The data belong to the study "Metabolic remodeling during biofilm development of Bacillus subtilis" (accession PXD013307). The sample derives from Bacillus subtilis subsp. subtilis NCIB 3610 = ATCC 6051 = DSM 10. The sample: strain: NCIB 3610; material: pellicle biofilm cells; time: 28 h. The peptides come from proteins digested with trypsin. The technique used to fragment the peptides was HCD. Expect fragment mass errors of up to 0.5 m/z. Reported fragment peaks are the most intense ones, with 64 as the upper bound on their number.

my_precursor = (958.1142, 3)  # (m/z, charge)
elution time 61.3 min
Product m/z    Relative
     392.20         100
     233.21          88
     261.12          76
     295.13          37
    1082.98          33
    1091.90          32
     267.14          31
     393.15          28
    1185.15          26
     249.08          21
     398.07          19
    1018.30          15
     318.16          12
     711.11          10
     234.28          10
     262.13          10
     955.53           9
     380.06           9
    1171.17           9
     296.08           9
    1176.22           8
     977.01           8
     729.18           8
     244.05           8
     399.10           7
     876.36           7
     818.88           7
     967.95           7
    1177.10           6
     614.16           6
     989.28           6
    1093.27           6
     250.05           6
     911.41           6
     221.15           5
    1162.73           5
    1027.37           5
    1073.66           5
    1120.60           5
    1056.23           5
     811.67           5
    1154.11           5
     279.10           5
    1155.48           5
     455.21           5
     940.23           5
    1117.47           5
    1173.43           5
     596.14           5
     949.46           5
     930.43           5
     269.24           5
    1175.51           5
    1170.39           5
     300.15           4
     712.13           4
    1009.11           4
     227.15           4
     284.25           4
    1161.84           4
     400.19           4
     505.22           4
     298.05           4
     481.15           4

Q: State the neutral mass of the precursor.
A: 2871.321 Da, the result of (m/z minus 1.00728) times 3.

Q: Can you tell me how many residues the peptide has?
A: 24 residues in total.

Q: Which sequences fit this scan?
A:
1. EHMTDDMEKPTHAIDSLTEWIPYI (0.99)

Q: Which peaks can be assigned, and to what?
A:
| m/z | ion |
|---|---|
| 249.08 | b2-H2O |
| 267.14 | b2 |
| 295.13 | y2 |
| 380.06 | b3-H2O |
| 392.20 | y3 |
| 393.15 | y3 13C |
| 398.07 | b3 |
| 399.10 | b3 13C |
| 481.15 | b4-H2O |
| 505.22 | y4 |
| 596.14 | b5-H2O |
| 614.16 | b5 |
| 711.11 | b6-H2O |
| 712.13 | b6-H2O 13C |
| 729.18 | b6 |
| 818.88 | b14(2+) |
| 876.36 | b15(2+) |
| 989.28 | b8 |
| 1018.30 | b18-H2O(2+) or b18-NH3(2+) |
| 1091.90 | b19(2+) |
| 1117.47 | b9 |

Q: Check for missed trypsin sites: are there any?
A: No site was missed.

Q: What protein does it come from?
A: 5'-nucleotidase YutF (yutF, O32125), residues 233 to 256.

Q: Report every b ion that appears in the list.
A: b2, b3, b5, b6, b8, b9, b14, b15 and b19.

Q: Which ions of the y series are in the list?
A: y2, y3 and y4.